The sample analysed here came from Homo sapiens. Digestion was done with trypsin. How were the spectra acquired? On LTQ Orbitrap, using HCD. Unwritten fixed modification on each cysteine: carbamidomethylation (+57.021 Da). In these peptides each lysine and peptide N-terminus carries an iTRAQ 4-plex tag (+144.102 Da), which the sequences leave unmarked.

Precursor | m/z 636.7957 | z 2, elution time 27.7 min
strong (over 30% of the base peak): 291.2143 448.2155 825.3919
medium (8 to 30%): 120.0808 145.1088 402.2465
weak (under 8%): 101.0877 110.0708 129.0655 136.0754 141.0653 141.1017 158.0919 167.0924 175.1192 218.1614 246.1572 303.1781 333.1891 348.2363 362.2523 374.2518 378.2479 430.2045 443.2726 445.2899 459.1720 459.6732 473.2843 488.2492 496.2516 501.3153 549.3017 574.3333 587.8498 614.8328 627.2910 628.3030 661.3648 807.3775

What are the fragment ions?
120.08 [Imm-F]; 145.11 [cleaved tag]; 158.09 [y(1)-NH3]; 175.12 [y(1)]; 218.16 [a(1)]; 246.16 [b(1)]; 333.19 [b(2)]; 430.20 [b(3)-H2O]; 448.22 [b(3)]; 496.25 [y(4)]; 627.29 [y(5)]; 807.38 [y(7)-H2O]; 825.39 [y(7)]

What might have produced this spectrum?
TSDPTMSSFR, fairly confident, 90%

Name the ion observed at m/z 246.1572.
The annotation at m/z 246.1572 is b(1), which stands for the first residue (T), charge 1+.

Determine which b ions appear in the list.
b1, b2 and b3.

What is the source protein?
Collagen alpha-1(XII) chain (COL12A1, Q99715), residues 1095 to 1104.